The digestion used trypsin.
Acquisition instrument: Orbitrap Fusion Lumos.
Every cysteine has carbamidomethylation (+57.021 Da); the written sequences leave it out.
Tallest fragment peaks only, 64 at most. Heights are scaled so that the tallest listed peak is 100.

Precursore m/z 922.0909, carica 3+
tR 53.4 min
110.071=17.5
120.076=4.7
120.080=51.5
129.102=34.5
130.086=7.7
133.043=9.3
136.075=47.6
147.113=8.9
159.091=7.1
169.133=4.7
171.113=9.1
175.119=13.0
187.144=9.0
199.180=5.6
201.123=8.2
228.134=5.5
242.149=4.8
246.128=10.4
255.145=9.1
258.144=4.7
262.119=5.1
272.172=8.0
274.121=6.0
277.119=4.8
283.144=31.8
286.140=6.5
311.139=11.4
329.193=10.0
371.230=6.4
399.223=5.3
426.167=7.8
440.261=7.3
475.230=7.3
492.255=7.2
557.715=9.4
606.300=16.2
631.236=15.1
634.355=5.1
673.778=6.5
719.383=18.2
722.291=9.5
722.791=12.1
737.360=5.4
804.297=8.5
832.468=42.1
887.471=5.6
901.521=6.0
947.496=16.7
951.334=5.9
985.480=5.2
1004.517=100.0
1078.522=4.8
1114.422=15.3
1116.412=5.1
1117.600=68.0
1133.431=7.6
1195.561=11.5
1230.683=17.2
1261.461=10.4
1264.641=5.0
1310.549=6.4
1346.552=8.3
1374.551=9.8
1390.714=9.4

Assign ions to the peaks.
mz,ion
175.119,y1 +R
272.172,y2 +P
329.193,y3 +G
492.255,y4 +Y
606.300,y5 +N
719.383,y6 +L
832.468,y7 +I
947.496,y8 +D
1004.517,y9 +G
1117.600,y10 +L
1230.683,y11 +I
1390.714,y12 +C
311.139,b2 +FY
426.167,b3 +D
1114.422,b8
557.715,b8++
1261.461,b9 +M(ox)
631.236,b9++
1374.551,b10 +L
255.145,y2-NH3
475.230,y4-NH3
1310.549,b10-CH4SO
283.144,a2
1346.552,a10
171.113,int LG
228.134,int LN
246.128,int LC-CO
274.121,int LC
286.140,int LGD
399.223,int ILGD
120.080,imm F
133.043,imm C(cam)
136.075,imm Y

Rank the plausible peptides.
FYDEQRCDM(ox)LCILGDILNYGPR
Probability: 0.99

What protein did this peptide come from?
Phosphoesterase (CLI71_01670, A0A2A6EGX9), residues 22 to 43 (not unique: other genes encoding it, 4).

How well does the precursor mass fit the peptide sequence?
The calculated m/z equals 922.0891; accordingly, the error equals +1.9 ppm.